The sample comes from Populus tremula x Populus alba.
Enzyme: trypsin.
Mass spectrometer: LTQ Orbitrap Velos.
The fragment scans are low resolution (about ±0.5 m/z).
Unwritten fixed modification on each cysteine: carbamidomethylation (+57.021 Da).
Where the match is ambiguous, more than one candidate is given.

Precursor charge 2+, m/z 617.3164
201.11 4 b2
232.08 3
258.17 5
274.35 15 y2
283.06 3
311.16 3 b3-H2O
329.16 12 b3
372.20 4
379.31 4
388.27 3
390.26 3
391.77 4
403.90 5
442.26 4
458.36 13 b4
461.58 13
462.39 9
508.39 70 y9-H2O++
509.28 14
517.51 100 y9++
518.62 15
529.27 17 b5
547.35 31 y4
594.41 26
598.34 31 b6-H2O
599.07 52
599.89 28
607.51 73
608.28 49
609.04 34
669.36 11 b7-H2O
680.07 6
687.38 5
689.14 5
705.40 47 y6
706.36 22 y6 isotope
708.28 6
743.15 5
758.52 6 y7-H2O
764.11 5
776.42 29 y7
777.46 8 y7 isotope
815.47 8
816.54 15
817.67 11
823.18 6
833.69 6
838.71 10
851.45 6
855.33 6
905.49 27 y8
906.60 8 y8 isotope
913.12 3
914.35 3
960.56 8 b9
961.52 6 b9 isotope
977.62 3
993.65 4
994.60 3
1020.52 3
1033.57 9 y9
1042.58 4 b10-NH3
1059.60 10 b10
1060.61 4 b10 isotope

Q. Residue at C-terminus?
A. That is arginine (R).

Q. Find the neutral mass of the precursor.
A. Applying (m/z − 1.00728) × 2 yields 1232.618 Da.

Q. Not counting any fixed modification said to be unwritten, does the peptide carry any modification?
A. Modifications to report: none.

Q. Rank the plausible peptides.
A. {"SIQEASACIVR": 0.99}

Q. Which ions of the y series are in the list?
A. y2, y4, y6, y7, y8 and y9.

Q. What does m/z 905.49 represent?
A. You are looking at y8 at m/z 905.49, which corresponds to the last 8 residues (EASACIVR), charge 1+.